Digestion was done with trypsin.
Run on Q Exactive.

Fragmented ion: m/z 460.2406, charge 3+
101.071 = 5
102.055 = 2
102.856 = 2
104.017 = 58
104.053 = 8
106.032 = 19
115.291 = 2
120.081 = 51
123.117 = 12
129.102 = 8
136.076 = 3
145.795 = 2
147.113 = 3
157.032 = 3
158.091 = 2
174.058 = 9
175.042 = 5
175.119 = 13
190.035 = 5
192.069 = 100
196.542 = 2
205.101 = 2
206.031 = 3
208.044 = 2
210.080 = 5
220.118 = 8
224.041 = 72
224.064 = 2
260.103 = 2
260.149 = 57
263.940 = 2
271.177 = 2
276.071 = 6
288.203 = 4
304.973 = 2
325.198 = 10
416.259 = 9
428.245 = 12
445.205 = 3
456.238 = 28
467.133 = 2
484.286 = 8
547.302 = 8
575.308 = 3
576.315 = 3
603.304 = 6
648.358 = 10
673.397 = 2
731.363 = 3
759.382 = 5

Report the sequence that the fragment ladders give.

For precursor m/z 460.2406 and charge 3+: neutral mass 1377.700 Da.

y series read C-terminus first; origin at water plus a proton (19.018):
y1 175.119: +156.101 = R
y2 288.203: +113.084 = L/I
y3 416.259: +128.056 = Q
y4 547.302: +131.043 = M
Interval from the last y ion to the full peptide (MH+): 831.41 = a gap, left open

The b ladder begins at 1.007 (a proton) and is read from the N-terminus:
b? 325.198: +324.191 = a gap, left open
b? 456.238: +131.040 = M
b? 603.304: +147.066 = F
b? 731.363: +128.059 = Q

Given the precursor mass, the b ion at 731.363 and the y ion at 547.302 break bonds that are 101.05 apart: T

Putting the steps together: <324.191>MFQTMQLR. This is not a full sequence. Leu and Ile weigh the same, so both are written L.

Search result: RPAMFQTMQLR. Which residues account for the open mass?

RPA weighs 324.191, for the gap of 324.191.
The peptide's calculated mass is 1377.701 Da.

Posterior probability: 99%
Peaks accounted for: 101.07 is immonium Q, 104.05 is immonium M, 120.08 is immonium F, 158.09 is y1-NH3, 175.12 is y1, 271.18 is y2-NH3, 288.20 is y2, 325.20 is b3, 416.26 is y3, 428.25 is a4, 456.24 is b4, 547.30 is y4, 575.31 is a5, 603.30 is b5, 731.36 is b6, 759.38 is y6-NH3